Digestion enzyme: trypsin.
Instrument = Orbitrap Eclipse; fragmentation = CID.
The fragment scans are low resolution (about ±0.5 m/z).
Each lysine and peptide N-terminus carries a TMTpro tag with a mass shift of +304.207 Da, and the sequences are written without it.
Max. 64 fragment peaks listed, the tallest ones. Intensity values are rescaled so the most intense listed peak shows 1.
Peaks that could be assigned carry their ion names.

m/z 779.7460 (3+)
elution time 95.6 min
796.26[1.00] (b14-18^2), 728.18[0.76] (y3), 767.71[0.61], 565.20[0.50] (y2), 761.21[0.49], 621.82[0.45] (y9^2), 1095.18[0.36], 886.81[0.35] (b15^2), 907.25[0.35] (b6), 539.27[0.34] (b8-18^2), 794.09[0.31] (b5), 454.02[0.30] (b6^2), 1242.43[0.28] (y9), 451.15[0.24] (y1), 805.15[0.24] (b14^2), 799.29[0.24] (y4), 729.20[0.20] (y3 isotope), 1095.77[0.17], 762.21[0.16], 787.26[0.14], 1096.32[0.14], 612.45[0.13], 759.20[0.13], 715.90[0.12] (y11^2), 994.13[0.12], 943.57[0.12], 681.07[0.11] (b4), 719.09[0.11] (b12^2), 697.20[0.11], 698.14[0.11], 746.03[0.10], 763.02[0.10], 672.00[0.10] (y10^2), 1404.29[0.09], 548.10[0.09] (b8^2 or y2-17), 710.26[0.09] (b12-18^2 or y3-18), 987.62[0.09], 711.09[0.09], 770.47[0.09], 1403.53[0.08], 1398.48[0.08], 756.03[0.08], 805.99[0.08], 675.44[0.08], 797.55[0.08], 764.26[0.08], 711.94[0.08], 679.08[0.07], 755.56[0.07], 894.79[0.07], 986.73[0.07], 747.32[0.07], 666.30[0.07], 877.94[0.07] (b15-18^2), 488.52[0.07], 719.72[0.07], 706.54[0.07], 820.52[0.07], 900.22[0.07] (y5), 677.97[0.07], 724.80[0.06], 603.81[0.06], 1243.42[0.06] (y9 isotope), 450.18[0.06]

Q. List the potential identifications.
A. GDGM(ox)IISTPTGSTAYNK
Probability correct: 0.99

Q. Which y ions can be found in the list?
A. y1, y2, y3, y4, y5, y9, y10 and y11.

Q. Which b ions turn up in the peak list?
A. b4, b5, b6, b12, b14 and b15.